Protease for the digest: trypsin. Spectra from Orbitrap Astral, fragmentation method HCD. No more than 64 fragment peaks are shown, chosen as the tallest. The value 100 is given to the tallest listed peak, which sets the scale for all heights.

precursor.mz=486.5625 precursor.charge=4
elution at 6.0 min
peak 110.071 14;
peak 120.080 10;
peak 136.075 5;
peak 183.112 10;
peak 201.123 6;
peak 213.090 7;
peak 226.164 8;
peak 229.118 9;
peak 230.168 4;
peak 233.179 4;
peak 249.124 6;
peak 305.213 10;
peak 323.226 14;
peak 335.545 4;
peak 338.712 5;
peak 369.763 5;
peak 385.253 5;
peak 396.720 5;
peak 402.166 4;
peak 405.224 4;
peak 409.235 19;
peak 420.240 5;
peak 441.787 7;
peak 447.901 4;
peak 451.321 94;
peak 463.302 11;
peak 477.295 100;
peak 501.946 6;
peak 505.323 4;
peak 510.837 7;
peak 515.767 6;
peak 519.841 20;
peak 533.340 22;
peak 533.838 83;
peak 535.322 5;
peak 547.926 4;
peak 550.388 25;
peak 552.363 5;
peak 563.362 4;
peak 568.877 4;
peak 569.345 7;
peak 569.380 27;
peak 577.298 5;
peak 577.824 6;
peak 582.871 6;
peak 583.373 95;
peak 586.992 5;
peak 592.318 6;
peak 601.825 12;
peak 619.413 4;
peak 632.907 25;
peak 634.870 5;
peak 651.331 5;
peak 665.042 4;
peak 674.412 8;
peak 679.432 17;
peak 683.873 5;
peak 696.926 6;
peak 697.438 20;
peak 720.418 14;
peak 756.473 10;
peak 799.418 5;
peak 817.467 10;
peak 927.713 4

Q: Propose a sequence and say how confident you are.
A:
  (+304.21)-K(+304.21)SELVVEVK(+304.21) - 0.98

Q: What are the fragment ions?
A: 451.321 (y1 +K(+304.21)) | 226.164 (y1++) | 550.388 (y2 +V) | 679.432 (y3 +E) | 477.295 (b3++ +(+304.21)-K(+304.21)SE) | 533.838 (b4++ +L) | 583.373 (b5++ +V) | 632.907 (b6++ +V) | 697.438 (b7++ +E) | 201.123 (VE-CO internal) | 229.118 (VE internal) | 305.213 (tag ion)

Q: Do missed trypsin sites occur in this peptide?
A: Missed sites: 1, after K1.

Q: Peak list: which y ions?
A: y1, y2 and y3.

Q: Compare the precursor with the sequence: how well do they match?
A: The m/z calculates to 486.5644, so the error is -3.9 ppm.